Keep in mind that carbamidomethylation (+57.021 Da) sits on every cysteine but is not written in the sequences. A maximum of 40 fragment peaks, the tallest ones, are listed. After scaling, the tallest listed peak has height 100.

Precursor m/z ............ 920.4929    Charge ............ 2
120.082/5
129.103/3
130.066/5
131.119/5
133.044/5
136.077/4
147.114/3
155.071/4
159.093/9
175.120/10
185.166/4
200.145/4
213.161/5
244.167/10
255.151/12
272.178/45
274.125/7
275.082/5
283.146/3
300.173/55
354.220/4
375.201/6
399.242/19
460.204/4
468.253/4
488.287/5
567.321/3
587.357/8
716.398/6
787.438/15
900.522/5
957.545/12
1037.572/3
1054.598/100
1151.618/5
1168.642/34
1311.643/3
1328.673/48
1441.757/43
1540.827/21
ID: WLVLCNPGLAEVIAER
How sure: 99%
Elemental formula: C83H134N22O23S; Error: -0.0 ppm; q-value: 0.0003; Taxon: Homo sapiens; Stretches of unproven order: W1-L2, A14-E15
Peak identities: 175.12 (y1); 375.20 (y3); 488.29 (y4); 587.36 (y5); 716.40 (y6); 787.44 (y7); 900.52 (y8); 957.55 (y9); 1054.60 (y10); 1168.64 (y11); 1328.67 (y12); 1441.76 (y13); 1540.83 (y14); 300.17 (b2); 399.24 (b3); 1037.57 (y10-NH3); 1151.62 (y11-NH3); 1311.64 (y12-NH3); 272.18 (a2); 185.17 (LV-CO internal); 213.16 (LV internal); 274.13 (LC internal); 275.08 (CN internal); 468.25 (PGLAE internal); 567.32 (PGLAEV internal); 133.04 (imm(C(cam))); 159.09 (imm(W))

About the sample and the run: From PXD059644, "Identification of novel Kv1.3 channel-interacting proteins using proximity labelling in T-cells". Sample source (organism): Homo sapiens. The sample: strain: Jurkat clone E6-1; material: cells; medium: RPMI-1640 with 10% FBS. Protease for the digest: trypsin. Analysis was carried out on Q Exactive. Fragment m/z values are singly charged equivalents where a charge could be assigned, and as recorded otherwise.